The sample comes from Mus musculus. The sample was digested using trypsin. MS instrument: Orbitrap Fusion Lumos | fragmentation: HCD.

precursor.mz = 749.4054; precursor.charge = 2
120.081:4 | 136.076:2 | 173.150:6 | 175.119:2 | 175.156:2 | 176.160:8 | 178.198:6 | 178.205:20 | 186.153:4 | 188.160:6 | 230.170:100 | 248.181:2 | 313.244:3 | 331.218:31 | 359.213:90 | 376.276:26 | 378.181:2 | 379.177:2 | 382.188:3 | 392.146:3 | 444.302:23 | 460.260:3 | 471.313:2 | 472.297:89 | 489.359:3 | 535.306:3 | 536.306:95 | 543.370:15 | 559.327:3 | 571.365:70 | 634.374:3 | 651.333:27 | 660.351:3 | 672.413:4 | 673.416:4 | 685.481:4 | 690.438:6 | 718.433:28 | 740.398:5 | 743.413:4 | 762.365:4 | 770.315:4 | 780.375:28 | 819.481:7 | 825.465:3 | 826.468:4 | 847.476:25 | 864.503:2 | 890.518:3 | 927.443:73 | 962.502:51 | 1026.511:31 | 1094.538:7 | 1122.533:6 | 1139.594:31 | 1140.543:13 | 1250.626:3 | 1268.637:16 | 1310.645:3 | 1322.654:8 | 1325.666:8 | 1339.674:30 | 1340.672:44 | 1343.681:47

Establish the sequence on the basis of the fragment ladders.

With a charge of 2+, the precursor at m/z 749.4054 amounts to 1496.796 Da as a neutral molecule.

y series, C-terminal end first, starting from the mass of water plus a proton (19.018):
y1 376.276: +357.258 = K(+229.16)
y2 536.306: +160.030 = C(+57.02)
y3 651.333: +115.027 = D
y4 780.375: +129.042 = E
y5 927.443: +147.068 = F
y6 1026.511: +99.068 = V
y7 1139.594: +113.083 = L/I
Step from the final y ion to the whole peptide (MH+): 358.21 = E with the terminal +229.16

The b ladder begins at 1.007 (a proton) and is read from the N-terminus:
b1 359.213: +358.206 = E with the terminal +229.16
b2 472.297: +113.084 = L/I
b3 571.365: +99.068 = V
b4 718.433: +147.068 = F
b5 847.476: +129.043 = E
b6 962.502: +115.026 = D
b7 1122.533: +160.031 = C(+57.02)
End of the b ladder to MH+ - H2O: 357.26 = K(+229.16)

The matched peptide reads [TMT6plex]-ELVFEDC[Carbamidomethyl]K[TMT6plex] and has a calculated mass of 1496.795 Da. Note that the steps do not separate L from I.

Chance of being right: 0.99
Ions assigned: immonium F = 120.081 | cleaved tag = 230.170 | a1 = 331.218 | b1 = 359.213 | y1 = 376.276 | int FED = 392.146 | a2 = 444.302 | b2 = 472.297 | y2 = 536.306 | a3 = 543.370 | b3 = 571.365 | y3 = 651.333 | a4 = 690.438 | b4 = 718.433 | precursor-H2O++ = 740.398 | y4-H2O = 762.365 | y4 = 780.375 | a5 = 819.481 | b5 = 847.476 | y5 = 927.443 | b6 = 962.502 | y6 = 1026.511 | a7 = 1094.538 | b7 = 1122.533 | y7 = 1139.594